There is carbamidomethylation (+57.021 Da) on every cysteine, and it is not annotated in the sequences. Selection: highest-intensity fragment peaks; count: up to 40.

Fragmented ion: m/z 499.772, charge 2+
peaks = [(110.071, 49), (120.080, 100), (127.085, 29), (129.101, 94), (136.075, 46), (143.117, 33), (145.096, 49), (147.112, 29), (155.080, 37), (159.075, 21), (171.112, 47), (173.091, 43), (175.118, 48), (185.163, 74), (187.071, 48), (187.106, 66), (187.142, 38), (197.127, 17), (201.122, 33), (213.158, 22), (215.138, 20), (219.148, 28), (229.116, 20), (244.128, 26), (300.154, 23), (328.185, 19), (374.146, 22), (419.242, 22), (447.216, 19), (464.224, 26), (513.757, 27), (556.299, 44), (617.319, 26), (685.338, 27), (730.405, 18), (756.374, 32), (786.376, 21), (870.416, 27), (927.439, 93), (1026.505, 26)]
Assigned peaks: none made
Candidate: no confident match
Observed mass: 997.529 Da

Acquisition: Experimental condition: organism: human gut metagenome; material: feces (ex vivo cultured gut microbiota). Peptides were generated by digestion with trypsin. Spectra were recorded on Orbitrap Exploris 480 using HCD fragmentation.